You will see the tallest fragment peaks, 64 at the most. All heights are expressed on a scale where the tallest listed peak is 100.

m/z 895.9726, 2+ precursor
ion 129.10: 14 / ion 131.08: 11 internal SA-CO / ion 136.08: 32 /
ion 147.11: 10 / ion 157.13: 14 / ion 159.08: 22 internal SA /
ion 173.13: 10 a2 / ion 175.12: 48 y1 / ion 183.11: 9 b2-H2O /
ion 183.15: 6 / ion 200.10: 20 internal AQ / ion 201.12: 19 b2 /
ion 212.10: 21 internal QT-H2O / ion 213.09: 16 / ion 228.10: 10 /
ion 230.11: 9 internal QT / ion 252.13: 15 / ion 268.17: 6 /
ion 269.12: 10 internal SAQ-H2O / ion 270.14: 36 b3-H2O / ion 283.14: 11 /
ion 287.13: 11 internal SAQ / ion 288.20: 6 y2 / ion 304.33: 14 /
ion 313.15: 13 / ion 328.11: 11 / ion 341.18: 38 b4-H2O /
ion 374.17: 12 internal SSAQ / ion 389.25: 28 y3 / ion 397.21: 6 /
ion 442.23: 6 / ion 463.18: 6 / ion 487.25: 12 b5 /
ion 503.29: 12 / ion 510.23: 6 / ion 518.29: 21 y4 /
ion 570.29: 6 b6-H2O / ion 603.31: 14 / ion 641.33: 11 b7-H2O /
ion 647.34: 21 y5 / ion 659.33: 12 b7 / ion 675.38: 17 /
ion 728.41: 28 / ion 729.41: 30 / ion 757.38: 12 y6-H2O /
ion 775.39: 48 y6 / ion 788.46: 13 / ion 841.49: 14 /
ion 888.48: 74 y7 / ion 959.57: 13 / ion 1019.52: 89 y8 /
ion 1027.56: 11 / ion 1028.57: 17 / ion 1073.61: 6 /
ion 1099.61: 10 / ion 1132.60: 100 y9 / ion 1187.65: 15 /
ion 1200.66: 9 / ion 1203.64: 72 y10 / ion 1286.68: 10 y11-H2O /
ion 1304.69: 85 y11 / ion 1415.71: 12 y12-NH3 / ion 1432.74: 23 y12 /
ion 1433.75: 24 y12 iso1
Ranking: {"LSSAQTALMLQEETIR": "99%"}
Precursor mass error: +3.5 ppm; Share of listed intensity explained: 70%; Bond coverage: 13 of 15; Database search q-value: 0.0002; Residues whose order the peaks leave open: L1-S2, S3-A4

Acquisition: Protease: trypsin. The peptides were measured on Q Exactive.